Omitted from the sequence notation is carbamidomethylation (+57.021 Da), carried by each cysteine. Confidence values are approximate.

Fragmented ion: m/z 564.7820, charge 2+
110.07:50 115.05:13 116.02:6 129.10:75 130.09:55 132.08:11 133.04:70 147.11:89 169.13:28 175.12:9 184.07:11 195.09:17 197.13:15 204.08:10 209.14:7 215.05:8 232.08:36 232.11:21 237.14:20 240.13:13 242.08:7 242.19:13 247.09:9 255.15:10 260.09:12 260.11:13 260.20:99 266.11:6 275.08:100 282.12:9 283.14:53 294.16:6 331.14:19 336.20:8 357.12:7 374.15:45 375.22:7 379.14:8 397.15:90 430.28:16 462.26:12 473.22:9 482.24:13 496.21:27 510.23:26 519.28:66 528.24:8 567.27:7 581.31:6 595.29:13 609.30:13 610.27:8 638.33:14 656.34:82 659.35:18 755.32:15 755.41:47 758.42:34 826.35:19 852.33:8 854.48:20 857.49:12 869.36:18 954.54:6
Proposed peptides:
- [+43.0058]-ACVVHGSDLK | firm
PTMs: carbamylation on the N-terminus
Share of listed intensity explained: 69%
Residues the ladder does not order: none
Interpreted peaks:
110.07 50 immonium H
115.05 13 b1
116.02 6 unknown
129.10 75 y1-H2O
130.09 55 y1-NH3
132.08 11 unknown
133.04 70 immonium C(cam)
147.11 89 y1
169.13 28 unknown
175.12 9 unknown
184.07 11 unknown
195.09 17 internal-HG
197.13 15 unknown
204.08 10 unknown
209.14 7 internal-VH-CO
215.05 8 unknown
232.08 36 unknown
232.11 21 internal-CV-CO
237.14 20 internal-VH
240.13 13 unknown
242.08 7 internal-GSD-H2O
242.19 13 y2-H2O
247.09 9 a2
255.15 10 unknown
260.09 12 internal-GSD
260.11 13 internal-CV
260.20 99 y2
266.11 6 unknown
275.08 100 b2
282.12 9 internal-HGS
283.14 53 unknown
294.16 6 internal-VHG
331.14 19 unknown
336.20 8 internal-VVH
357.12 7 unknown
374.15 45 b3
375.22 7 y3
379.14 8 unknown
397.15 90 internal-HGSD
430.28 16 unknown
462.26 12 y4
473.22 9 b4
482.24 13 unknown
496.21 27 unknown
510.23 26 unknown
519.28 66 y5
528.24 8 unknown
567.27 7 unknown
581.31 6 unknown
595.29 13 unknown
609.30 13 unknown
610.27 8 b5
638.33 14 y6-H2O
656.34 82 y6
659.35 18 unknown
755.32 15 unknown
755.41 47 y7
758.42 34 unknown
826.35 19 unknown
852.33 8 unknown
854.48 20 y8
857.49 12 unknown
869.36 18 b8
954.54 6 unknown

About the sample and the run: In terms of species, the sample is from Homo sapiens. Recorded for this sample: clinical group: histologically normal; time: adult; material: CD4+ T cells; extract: basic reversed-phase peptide fractionation; method: basic reversed-phase fractionation, LTQ Orbitrap Velos; fraction: 24. Protease used: trypsin. Fragmentation technique: HCD.